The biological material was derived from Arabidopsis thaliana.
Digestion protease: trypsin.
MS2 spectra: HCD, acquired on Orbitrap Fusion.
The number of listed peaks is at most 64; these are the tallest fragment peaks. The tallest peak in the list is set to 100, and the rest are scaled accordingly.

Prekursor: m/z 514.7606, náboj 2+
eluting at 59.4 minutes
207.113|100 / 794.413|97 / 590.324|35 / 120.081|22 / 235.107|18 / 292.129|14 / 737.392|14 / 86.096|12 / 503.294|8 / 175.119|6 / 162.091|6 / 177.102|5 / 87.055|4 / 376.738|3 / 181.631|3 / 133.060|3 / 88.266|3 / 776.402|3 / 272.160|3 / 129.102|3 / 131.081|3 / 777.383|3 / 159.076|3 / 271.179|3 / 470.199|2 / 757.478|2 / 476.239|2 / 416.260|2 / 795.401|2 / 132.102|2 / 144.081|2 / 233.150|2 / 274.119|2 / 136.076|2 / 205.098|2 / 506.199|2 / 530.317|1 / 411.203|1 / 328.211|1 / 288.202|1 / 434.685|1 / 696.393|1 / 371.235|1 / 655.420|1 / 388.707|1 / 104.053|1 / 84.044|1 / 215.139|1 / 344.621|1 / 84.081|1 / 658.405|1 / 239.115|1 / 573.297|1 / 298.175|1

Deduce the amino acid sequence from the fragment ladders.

The precursor ion (m/z 514.7606, charge 2+) has a neutral mass of 1027.507 Da.

We read the y series from the C-terminus, starting from water plus a proton (19.018):
y1 175.119: +156.101 = R
y2 288.202: +113.083 = L/I
y3 416.260: +128.058 = Q
y4 503.294: +87.034 = S
y5 590.324: +87.030 = S
y6 737.392: +147.068 = F
y7 794.413: +57.021 = G
MH+ exceeds the last y ion by 234.10, corresponding to a gap that may be A + Y, or F + S, or H + P (this step gives no order)

We read the b series from the N-terminus, starting from a proton (1.007):
b2 235.107: +234.100 = a gap that may be A + Y, or F + S, or H + P (this step gives no order)
b3 292.129: +57.022 = G

Combined: [gap 234.100]GFSSQLR. These steps give only the mass of each gap. I and L are not distinguished.

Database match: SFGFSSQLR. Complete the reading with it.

- SF: calculated 234.100, observed 234.100
Total: 1027.509 Da calculated, 1027.507 Da from the precursor.

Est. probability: 99%
What each peak is: 84.04 [immonium Q-NH3] | 86.10 [immonium L/I] | 120.08 [immonium F] | 175.12 [y(1)] | 177.10 [int FG-CO] | 205.10 [int FG] | 207.11 [a(2)] | 235.11 [b(2)] | 271.18 [y(2)-NH3] | 274.12 [b(3)-H2O] | 288.20 [y(2)] | 292.13 [b(3)] | 388.71 [y(7)-H2O²⁺] | 416.26 [y(3)] | 503.29 [y(4)] | 573.30 [y(5)-NH3] | 590.32 [y(5)] | 737.39 [y(6)] | 776.40 [y(7)-H2O] | 777.38 [y(7)-NH3] | 794.41 [y(7)]